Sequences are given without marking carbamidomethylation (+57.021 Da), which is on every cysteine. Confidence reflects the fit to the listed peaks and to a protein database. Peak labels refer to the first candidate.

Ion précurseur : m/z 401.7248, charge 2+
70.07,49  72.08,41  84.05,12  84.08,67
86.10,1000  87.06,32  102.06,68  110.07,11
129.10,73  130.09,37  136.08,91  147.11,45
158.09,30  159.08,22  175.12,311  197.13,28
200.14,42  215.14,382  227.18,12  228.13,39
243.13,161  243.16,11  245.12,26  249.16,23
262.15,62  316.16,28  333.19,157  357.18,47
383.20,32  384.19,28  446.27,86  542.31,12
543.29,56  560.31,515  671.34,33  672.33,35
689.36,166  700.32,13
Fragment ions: y1 at 175.12, y2 at 262.15, y3 at 333.19, y4 at 446.27, y5 at 560.31, y6 at 689.36, b2 at 243.13, b3 at 357.18, y1-NH3 at 158.09, y2-NH3 at 245.12, y3-NH3 at 316.16, y5-H2O at 542.31, y5-NH3 at 543.29, y6-H2O at 671.34, y6-NH3 at 672.33, a2 at 215.14, int(AS) at 159.08, int(NL-CO) at 200.14, int(NL) at 228.13, immonium E-H2O at 84.05, immonium L/I at 86.10, immonium N at 87.06, immonium E at 102.06
Plausible peptides:
#1 LENLASR - 0.99
Mods: none
Molecular formula: C33H59N11O12
Share of listed intensity explained: 86%
Bonds covered: 6 of 6
From protein: Unconventional myosin-XVIIIa (Myo18a, Q9JMH9)
Position in protein: 1837-1843

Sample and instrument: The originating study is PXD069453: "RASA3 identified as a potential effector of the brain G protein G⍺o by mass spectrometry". Sample: Mus musculus. The sample: material: whole brain lysate immunoprecipitate; treatment: control IgG IP; extract: gel plug in-gel tryptic digest. Protease used: trypsin. The instrument used was Q Exactive Plus.